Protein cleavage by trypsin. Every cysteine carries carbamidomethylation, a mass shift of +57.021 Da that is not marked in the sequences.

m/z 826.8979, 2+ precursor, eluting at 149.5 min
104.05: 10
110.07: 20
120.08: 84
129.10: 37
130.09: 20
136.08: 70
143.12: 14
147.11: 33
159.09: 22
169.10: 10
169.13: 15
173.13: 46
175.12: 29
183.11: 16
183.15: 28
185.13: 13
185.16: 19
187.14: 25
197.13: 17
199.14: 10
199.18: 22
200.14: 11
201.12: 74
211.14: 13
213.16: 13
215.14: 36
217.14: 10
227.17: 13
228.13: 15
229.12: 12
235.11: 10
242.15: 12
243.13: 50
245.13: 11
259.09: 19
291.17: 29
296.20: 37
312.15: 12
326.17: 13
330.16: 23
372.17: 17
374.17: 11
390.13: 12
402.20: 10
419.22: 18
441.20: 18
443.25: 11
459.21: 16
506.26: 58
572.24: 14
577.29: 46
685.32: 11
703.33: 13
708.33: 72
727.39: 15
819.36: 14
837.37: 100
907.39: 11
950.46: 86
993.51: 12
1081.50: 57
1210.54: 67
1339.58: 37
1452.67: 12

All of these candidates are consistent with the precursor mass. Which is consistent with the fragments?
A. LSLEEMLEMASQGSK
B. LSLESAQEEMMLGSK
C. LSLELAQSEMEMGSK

Answer: A (LSLEEMLEMASQGSK). The b and y ions that match come to 15 for A, 7 for B and 7 for C.

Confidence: near certain
Fragment matches: y1 at 147.11; y3 at 291.17; y4 at 419.22; y5 at 506.26; y6 at 577.29; y7 at 708.33; y8 at 837.37; y9 at 950.46; y10 at 1081.50; y11 at 1210.54; y12 at 1339.58; y13 at 1452.67; b2 at 201.12; b4 at 443.25; b6 at 703.33; y1-H2O at 129.10; y1-NH3 at 130.09; y4-NH3 at 402.20; y8-H2O at 819.36; b2-H2O at 183.11; b3-H2O at 296.20; b6-H2O at 685.32; a2 at 173.13; LE-CO internal at 215.14; ML-CO internal at 217.14; LE internal at 243.13; ML internal at 245.13; EE internal at 259.09; SLE-H2O internal at 312.15; SLE internal at 330.16; LEE internal at 372.17; EML internal at 374.17; EEM internal at 390.13; SLEE internal at 459.21; immonium M at 104.05